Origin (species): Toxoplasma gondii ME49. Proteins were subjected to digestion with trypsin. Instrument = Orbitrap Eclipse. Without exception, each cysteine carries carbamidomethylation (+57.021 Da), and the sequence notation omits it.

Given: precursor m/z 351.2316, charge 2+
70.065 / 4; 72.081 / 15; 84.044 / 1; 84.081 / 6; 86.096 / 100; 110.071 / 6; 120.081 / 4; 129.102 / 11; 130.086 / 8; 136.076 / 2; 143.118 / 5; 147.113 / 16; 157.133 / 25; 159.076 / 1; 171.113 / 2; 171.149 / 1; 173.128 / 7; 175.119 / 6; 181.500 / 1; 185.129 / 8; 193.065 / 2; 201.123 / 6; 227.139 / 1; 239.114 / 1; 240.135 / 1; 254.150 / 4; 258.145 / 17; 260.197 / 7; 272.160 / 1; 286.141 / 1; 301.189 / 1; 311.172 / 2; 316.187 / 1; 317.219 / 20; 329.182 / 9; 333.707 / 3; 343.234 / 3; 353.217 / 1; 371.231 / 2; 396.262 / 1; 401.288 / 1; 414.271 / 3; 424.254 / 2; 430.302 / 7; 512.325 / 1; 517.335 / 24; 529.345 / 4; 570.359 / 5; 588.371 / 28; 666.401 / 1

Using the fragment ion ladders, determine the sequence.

The precursor's neutral mass is 700.449 Da, given m/z 351.2316 and charge 2+.

The y-ion series, read from the C-terminus, with a start of 19.018 (water plus a proton):
y1 147.113: +128.095 = K
y3 317.219: +170.106 = perhaps A + V, or G + L/I (order unknown)
y4 430.302: +113.083 = L/I
y5 517.335: +87.033 = S
y6 588.371: +71.036 = A
Mass difference, last y ion to MH+: 113.08 = L/I

Start at 1.007 (a proton) and follow the b series from the N-terminus:
b2 185.129: +184.122 = perhaps A + L/I (order unknown)
b3 272.160: +87.031 = S

So far the sequence reads LASL<gap 170.106>K, with masses in place of the unread parts. Any L could be I.

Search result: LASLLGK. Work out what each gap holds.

LG accounts for the 170.106 gap (calc. 170.106).
Calculated mass 700.448 Da; observed 700.449 Da.

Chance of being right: 0.95
Other candidates: LASLGLK, 0.05
Labelled peaks (top candidate):
mz,ion
84.08,imm. K-NH3
86.10,imm. L/I
129.10,y1-H2O
130.09,y1-NH3
143.12,int. LG-CO
147.11,y1
157.13,a2
159.08,int. AS
171.11,int. LG
173.13,int. SL-CO
185.13,b2
201.12,int. SL
254.15,b3-H2O
272.16,b3
317.22,y3
371.23,int. SLLG
430.30,y4
517.34,y5
570.36,y6-H2O
588.37,y6